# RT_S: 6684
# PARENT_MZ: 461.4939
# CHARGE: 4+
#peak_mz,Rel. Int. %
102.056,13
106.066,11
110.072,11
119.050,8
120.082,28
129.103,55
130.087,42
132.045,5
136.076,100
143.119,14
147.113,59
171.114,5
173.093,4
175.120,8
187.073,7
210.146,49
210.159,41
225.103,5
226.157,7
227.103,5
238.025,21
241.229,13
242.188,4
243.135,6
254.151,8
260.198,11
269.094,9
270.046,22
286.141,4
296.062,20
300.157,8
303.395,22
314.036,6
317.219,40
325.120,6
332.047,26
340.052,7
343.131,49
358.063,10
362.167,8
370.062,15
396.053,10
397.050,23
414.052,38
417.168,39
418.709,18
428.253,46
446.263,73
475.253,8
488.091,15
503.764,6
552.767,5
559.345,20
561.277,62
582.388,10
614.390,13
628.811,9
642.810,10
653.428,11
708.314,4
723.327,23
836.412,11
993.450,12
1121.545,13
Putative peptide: KPEAC(+57.02)HLLGDYLEGIK (near certain)
Precursor mass error: +6.5 ppm
Intensity explained: 55%
Identified fragments: imm. E 102.056, imm. H 110.072, y1-18 129.103, y1-17 130.087, imm. Y 136.076, int. LG-28 143.119, y1 147.113, int. LG 171.114, int. EG 187.073, b2 226.157, int. PE 227.103, y2-18 242.188, int. LE 243.135, y2 260.198, int. LGD 286.141, int. LEG 300.157, y3 317.219, b6^2 362.167, b7^2 418.709, y4-18 428.253, y4 446.263, b8^2 475.253, b9^2 503.764, b10-17^2 552.767, y5 559.345, b10^2 561.277, b11^2 642.810, int. PEAC(+57.02)HL 708.314, b6 723.327, b7 836.412, b10 1121.545

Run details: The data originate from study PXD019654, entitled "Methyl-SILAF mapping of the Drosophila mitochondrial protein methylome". organism=Drosophila melanogaster. Proteins were cut into peptides with trypsin. MS2 fragmentation method: HCD.